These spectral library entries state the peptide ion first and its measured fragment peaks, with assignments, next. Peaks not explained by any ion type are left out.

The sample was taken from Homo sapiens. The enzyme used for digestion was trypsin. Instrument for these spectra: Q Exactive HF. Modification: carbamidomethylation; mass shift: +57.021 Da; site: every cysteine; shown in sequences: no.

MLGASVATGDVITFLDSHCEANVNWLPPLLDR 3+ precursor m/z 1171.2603
<peaks>
x=245.134 y=7 (b2);
x=274.106 y=3 (int. TGD);
x=302.155 y=13 (b3);
x=345.143 y=3 (int. ATGD);
x=403.232 y=3 (y3);
x=442.214 y=4 (b5-H2O);
x=516.321 y=3 (y4);
x=536.313 y=3 (int. PPLLD);
x=541.286 y=4 (b6-H2O);
x=613.370 y=11 (y5);
x=630.317 y=3 (b7);
x=692.412 y=3 (y6-H2O);
x=693.398 y=8 (y6-NH3);
x=710.424 y=100 (y6);
x=823.510 y=15 (y7);
x=1009.589 y=8 (y8);
x=1123.634 y=12 (y9);
x=1336.730 y=7 (y11);
x=1407.776 y=7 (y12);
x=1536.809 y=6 (y13);
x=1696.856 y=11 (y14);
x=1833.907 y=5 (y15);
x=1920.941 y=7 (y16);
x=2035.962 y=8 (y17);
x=2149.067 y=5 (y18);
x=2296.125 y=4 (y19);
x=2397.166 y=4 (y20)
</peaks>
Assignment confidence: 0.99

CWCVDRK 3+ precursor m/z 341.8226
<peaks>
x=72.082 y=80 (imm. V);
x=84.081 y=100 (imm. K-NH3);
x=112.087 y=11 (imm. R-NH3);
x=129.103 y=46 (y1-H2O);
x=130.087 y=26 (y1-NH3);
x=133.043 y=47 (a1);
x=143.598 y=13 (y2-NH3(2+));
x=147.113 y=13 (y1);
x=152.111 y=40 (y2(2+));
x=159.092 y=54 (imm. W);
x=259.158 y=9 (y4(2+));
x=286.188 y=13 (y2-NH3);
x=303.215 y=38 (y2);
x=319.123 y=32 (a2);
x=330.169 y=9 (y5-H2O(2+));
x=330.660 y=18 (y5-NH3(2+));
x=339.174 y=38 (y5(2+));
x=347.118 y=9 (b2);
x=375.134 y=10 (int. CVD);
x=418.241 y=44 (y3);
x=517.311 y=13 (y4)
</peaks>
Assignment confidence: 0.99

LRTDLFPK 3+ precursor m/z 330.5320
<peaks>
x=70.066 y=30 (imm. P);
x=74.061 y=3 (y1(2+));
x=84.082 y=25 (imm. K-NH3);
x=86.097 y=28 (imm. L/I);
x=101.108 y=2 (imm. K);
x=120.081 y=100 (imm. F);
x=122.587 y=1 (y2(2+));
x=129.103 y=19 (y1-H2O);
x=130.087 y=19 (y1-NH3);
x=147.113 y=16 (y1);
x=217.083 y=2 (int. TD);
x=217.134 y=3 (int. FP-CO);
x=226.155 y=12 (y2-H2O);
x=227.139 y=1 (y2-NH3);
x=243.637 y=2 (b4(2+));
x=244.166 y=42 (y2);
x=245.129 y=1 (int. FP);
x=253.166 y=11 (b2-NH3);
x=270.193 y=5 (b2);
x=343.246 y=1 (a3);
x=371.240 y=2 (b3);
x=373.184 y=4 (int. RTD);
x=391.234 y=5 (y3);
x=468.258 y=1 (b4-H2O);
x=486.268 y=28 (b4);
x=599.352 y=2 (b5)
</peaks>
Assignment confidence: 0.99